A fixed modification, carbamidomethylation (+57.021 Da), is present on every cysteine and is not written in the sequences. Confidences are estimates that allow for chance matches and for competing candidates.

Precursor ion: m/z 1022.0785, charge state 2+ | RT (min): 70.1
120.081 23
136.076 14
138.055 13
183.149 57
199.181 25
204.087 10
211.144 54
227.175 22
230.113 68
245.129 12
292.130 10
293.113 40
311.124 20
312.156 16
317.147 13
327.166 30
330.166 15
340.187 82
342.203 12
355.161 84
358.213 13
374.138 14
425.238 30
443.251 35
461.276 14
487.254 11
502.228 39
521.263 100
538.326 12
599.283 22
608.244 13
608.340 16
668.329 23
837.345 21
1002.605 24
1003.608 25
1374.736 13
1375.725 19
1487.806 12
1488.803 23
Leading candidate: IIDTIIDEQPLAIFSLNK
ID confidence: 0.90
Next best: none close
Mods: none; Chemical formula: C94H155N21O29; Mass error: +6.1 ppm; Share of listed intensity explained: 35%; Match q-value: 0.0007
Peak annotations: Imm-F (120.081); a2 (199.181); b2 (227.175); internal-IDT-H2O (312.156); internal-IDT (330.166); b3 (342.203); internal-EQP (355.161); b4-H2O (425.238); b4 (443.251); y4 (461.276); b5-H2O (538.326); y5 (608.340); y9 (1002.605); y9 M+1 (1003.608); y12 (1374.736); y13 (1487.806)

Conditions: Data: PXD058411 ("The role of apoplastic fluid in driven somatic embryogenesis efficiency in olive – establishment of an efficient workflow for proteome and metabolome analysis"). Organism: Olea europaea subsp. europaea. Conditioned medium centrifuged, filtered (0.45/0.22 µm), lyophilized, TCA/acetone precipitated (or loaded directly), S-Trap trypsin digestion, C18 StageTip cleanup; nanoLC on 50 cm C18, 90 min gradient, Orbitrap Exploris 240 positive DDA top20 HCD. Experimental condition: strain: cultivar Galega vulgar, embryogenic line; material: conditioned culture medium (secretome). Proteolytic enzyme: trypsin. Note that the instrument was Orbitrap Exploris 240.